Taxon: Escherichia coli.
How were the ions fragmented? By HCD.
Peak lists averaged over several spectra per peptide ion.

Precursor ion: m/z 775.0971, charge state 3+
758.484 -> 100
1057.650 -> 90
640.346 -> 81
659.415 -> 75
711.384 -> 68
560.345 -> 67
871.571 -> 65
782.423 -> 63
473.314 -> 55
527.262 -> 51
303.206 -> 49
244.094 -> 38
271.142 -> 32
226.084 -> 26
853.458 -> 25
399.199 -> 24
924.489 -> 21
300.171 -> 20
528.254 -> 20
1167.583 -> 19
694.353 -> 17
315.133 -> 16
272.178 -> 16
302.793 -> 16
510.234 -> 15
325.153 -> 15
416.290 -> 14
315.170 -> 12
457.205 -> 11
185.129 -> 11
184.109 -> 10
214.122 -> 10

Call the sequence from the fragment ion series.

The neutral mass is 2322.269 Da for the 3+ precursor at m/z 775.0971.

The y-ion series, read from the C-terminus, with a start of 19.018 (water plus a proton):
y(n) 303.206: +284.188 = a gap that may be K + R (this step gives no order)
y(n) 416.290: +113.084 = L/I
y(n) 473.314: +57.024 = G
y(n) 560.345: +87.031 = S
y(n) 659.415: +99.070 = V
y(n) 758.484: +99.069 = V
y(n) 871.571: +113.087 = L/I
y(n) 1057.650: +186.079 = W
Last y -> MH+ (whole peptide): 1265.63 = a stretch that the mass alone does not identify

b series, reading in from the N-terminus, initial value a proton (1.007):
b2 271.142: +270.135 = a gap that may be N + R (this step gives no order)
b3 399.199: +128.057 = Q
b4 527.262: +128.063 = Q
b5 640.346: +113.084 = L/I
b6 711.384: +71.038 = A
b7 782.423: +71.039 = A
b8 853.458: +71.035 = A
b9 924.489: +71.031 = A
b11 1167.583: +243.094 = a gap that may be D + Q, or E + N, or G + W (this step gives no order)

b 1167.583 plus y 1057.650 differs from the neutral mass plus two protons by 99.05 = V

Sequence with mass gaps: (270.135 Da)QQLAAAA(243.094 Da)VWLVVSGL(284.188 Da). L is written for L/I.

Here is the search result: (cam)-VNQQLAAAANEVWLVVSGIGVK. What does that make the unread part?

270.135 Da is (cam)-VN, whose residues add up to 270.133.
243.094 Da is NE, whose residues add up to 243.086.
284.188 Da is GVK, whose residues add up to 284.185.
Whole peptide: calculated 2322.270 Da, measured 2322.269.

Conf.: 99%
Marked peaks: 303.206 y3 +GVK; 416.290 y4 +I; 473.314 y5 +G; 560.345 y6 +S; 659.415 y7 +V; 758.484 y8 +V; 871.571 y9 +L; 1057.650 y10 +W; 271.142 b2 +(cam)-VN; 399.199 b3 +Q; 527.262 b4 +Q; 640.346 b5 +L; 711.384 b6 +A; 782.423 b7 +A; 853.458 b8 +A; 924.489 b9 +A; 1167.583 b11 +NE; 510.234 b4-NH3; 694.353 b6-NH3; 185.129 internal-LA; 214.122 internal-AAA; 226.084 internal-NE-H2O; 244.094 internal-NE; 272.178 internal-WL-CO; 300.171 internal-WL; 315.133 internal-ANE; 315.170 internal-SGIG